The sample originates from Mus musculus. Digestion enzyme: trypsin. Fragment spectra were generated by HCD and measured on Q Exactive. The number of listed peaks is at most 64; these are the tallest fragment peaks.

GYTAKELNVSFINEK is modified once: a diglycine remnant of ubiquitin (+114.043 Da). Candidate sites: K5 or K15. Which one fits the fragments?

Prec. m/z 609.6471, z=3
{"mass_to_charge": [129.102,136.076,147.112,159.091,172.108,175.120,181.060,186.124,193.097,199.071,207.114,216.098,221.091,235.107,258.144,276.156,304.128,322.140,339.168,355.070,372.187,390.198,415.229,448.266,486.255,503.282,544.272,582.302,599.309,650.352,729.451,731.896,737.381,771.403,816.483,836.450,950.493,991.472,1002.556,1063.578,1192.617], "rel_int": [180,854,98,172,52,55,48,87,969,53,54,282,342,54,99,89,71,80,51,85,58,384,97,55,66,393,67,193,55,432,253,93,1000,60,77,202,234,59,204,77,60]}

K5 is the modified position, so the peptide reads GYTAK(+114.04)ELNVSFINEK. Ion(s) y4 at 503.282, y5 at 650.352 and y6 at 737.381: match for K5, no match for K15.

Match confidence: very high
Ions assigned: 147.11 y1, 276.16 y2, 390.20 y3, 503.28 y4, 650.35 y5, 737.38 y6, 836.45 y7, 950.49 y8, 1063.58 y9, 1192.62 y10, 221.09 b2, 322.14 b3, 129.10 y1-H2O, 258.14 y2-H2O, 372.19 y3-H2O, 486.26 y4-NH3, 304.13 b3-H2O, 193.10 a2, 207.11 internal SF-CO, 235.11 internal SF, 415.23 internal TAK(+114.04), 544.27 internal TAK(+114.04)E, 136.08 imm. Y